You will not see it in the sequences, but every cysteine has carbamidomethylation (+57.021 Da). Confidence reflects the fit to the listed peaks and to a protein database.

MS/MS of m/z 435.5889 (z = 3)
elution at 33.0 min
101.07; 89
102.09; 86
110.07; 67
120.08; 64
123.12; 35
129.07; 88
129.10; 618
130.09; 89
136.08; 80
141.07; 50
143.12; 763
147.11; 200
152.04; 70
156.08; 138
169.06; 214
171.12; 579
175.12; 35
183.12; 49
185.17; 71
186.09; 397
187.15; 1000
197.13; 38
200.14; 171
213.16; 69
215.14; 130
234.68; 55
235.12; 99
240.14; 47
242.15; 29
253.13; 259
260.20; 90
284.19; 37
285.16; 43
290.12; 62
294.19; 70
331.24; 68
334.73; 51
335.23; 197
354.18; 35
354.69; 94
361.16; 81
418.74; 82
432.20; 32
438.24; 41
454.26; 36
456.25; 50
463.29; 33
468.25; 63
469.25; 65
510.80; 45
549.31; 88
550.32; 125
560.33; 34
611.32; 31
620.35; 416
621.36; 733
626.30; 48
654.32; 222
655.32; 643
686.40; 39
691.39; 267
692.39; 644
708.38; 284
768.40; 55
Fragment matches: y1 +H at 156.08 | y2 +P at 253.13 | y3 +T at 354.18 | y6 +GSI at 611.32 | y7 +P at 708.38 | y7^2 at 354.69 | y8^2 +K at 418.74 | y9^2 +A at 454.26 | y10^2 +I at 510.80 | y11^2 +V at 560.33 | b2 +GQ at 186.09 | b3 +V at 285.16 | y2-18 at 235.12 | b2-17 at 169.06 | imm. Q at 101.07 | imm. H at 110.07
Suggested sequence: GQVIAKPGSITPH (tentative); alternatively GQVLAKPGSITPH (tentative)

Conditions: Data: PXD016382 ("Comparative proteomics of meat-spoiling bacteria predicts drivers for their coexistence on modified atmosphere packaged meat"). Sample conditions: material: bacterial cells; medium: meat simulation medium; time: exponential growth phase. The sample was digested using trypsin. Spectra from Q Exactive HF-X, fragmentation method HCD.